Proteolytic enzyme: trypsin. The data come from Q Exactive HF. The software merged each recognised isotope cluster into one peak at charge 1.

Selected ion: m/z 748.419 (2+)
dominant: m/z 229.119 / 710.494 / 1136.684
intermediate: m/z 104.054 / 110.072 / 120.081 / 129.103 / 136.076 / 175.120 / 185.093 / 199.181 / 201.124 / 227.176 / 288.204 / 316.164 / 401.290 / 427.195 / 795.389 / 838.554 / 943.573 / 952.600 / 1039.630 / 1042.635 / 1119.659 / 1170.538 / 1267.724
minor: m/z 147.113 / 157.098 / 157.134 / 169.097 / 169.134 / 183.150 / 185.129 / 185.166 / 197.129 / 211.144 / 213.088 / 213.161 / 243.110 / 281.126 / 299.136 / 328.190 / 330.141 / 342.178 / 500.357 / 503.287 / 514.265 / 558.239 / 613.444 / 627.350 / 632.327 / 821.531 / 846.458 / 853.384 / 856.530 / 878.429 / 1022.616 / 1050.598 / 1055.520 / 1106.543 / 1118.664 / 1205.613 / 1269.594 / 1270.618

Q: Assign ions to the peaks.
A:
104.054 imm M
157.098 int. PS-CO
175.120 y1+
183.150 int. PI-CO
185.093 int. PS
185.166 int. IV-CO
199.181 int. LL-CO
201.124 a2+
211.144 int. PI
213.161 int. IV
227.176 int. LL
229.119 b2+
243.110 int. NQ
281.126 int. PSN-H2O
288.204 y2+
299.136 int. PSN
330.141 int. SNQ
401.290 y3+
427.195 int. PSNQ
500.357 y4+
613.444 y5+
710.494 y6+
821.531 y7-NH3+
838.554 y7+
952.600 y8+
1039.630 y9+
1118.664 y10-H2O+
1119.659 y10-NH3+
1136.684 y10+
1267.724 y11+

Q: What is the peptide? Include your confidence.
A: VEMPSNQPIVLLR - very strong

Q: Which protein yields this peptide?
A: BFN domain-containing protein (SRIMR7_35870, A0ABY3ZDI0), residues 11 to 23.

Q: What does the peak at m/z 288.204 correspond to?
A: The annotation at m/z 288.204 is y2+, which stands for the last 2 residues (LR), charge 1+.